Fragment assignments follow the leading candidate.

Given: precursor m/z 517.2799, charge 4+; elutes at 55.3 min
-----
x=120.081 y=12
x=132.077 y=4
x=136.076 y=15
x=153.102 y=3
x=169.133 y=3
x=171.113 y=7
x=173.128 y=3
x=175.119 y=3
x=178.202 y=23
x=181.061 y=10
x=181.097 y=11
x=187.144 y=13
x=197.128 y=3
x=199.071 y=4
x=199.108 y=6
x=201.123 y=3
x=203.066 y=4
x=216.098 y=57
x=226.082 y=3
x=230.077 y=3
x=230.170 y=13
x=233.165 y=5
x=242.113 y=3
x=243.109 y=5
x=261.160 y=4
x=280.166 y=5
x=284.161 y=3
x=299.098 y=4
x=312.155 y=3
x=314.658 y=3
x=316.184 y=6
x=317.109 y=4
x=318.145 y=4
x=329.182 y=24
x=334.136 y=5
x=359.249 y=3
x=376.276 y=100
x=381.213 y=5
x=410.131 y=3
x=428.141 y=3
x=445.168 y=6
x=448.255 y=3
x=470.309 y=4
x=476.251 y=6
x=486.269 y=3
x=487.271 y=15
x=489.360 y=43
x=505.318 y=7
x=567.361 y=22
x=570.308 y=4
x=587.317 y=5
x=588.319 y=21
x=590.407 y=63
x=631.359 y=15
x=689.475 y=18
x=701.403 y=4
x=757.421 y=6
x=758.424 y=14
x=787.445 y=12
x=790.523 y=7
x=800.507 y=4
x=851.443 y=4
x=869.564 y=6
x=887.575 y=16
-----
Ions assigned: 120.081 imm F; 171.113 internal-PT-CO; 173.128 internal-TV-CO; 181.097 internal-PT-H2O; 199.071 b(2)-NH3; 199.108 internal-PT; 201.123 internal-TV; 203.066 internal-SD; 216.098 b(2); 230.077 internal-DN; 230.170 tag ion; 233.165 internal-IF-CO; 243.109 internal-NQ; 261.160 internal-IF; 299.098 internal-SDN-H2O; 312.155 b(3)-NH3; 317.109 internal-SDN; 329.182 b(3); 359.249 y(1)-NH3; 376.276 y(1); 445.168 internal-SDNQ; 448.255 a(4); 476.251 b(4); 489.360 y(2); 590.407 y(3); 689.475 y(4); 790.523 y(5); 869.564 y(6)-H2O; 887.575 y(6)
Possible sequences:
1. SQIFSTASDNQPTVTIK[TMT6plex] (confidence 99%)
Mass error: +0.5 ppm | Share of listed intensity explained: 63% | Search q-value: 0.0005 | Source protein: Endoplasmic reticulum chaperone BiP (Hspa5, P20029) | Location: 449-465 | Species: Mus musculus | Observed mass: 2065.090 Da

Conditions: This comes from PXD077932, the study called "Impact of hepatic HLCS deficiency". The biological material was derived from Mus musculus. Recorded for this sample: run type: fraction series; material: liver; genotype: Hlcs floxed; time: 24 h fasted; tmt mix: eGFP-injected control and iCre-injected Hlcs liver knockout; fraction: 14. Proteolytic enzyme: trypsin. Fragmentation: HCD; instrument: Orbitrap Fusion Lumos.